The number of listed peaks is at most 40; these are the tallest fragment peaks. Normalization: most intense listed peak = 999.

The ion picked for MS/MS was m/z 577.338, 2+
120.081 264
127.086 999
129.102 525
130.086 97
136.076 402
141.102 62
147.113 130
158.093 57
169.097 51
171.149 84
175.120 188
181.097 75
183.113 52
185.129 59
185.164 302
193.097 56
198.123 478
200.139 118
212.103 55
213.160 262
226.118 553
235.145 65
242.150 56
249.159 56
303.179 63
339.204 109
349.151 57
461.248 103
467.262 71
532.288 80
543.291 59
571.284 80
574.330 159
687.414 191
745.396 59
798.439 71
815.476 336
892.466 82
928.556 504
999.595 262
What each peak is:
| m/z | ion |
|---|---|
| 175.120 | y1 +R |
| 303.179 | y2 +Q |
| 461.248 | y4 +SA |
| 574.330 | y5 +I |
| 687.414 | y6 +L |
| 815.476 | y7 +Q |
| 928.556 | y8 +L |
| 999.595 | y9 +A |
| 226.118 | b2 +(cam)-PA |
| 339.204 | b3 +L |
| 467.262 | b4 +Q |
| 158.093 | y1-NH3 |
| 798.439 | y7-NH3 |
| 127.086 | a1 |
| 198.123 | a2 |
| 185.129 | internal AL |
| 242.150 | internal LQ |
Candidates, best first:
* (cam)-PALQLISAQR [likely]

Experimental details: Biological source: Cupriavidus metallidurans CH34. Digested with trypsin. MS2 spectra: HCD, acquired on Orbitrap Exploris 480.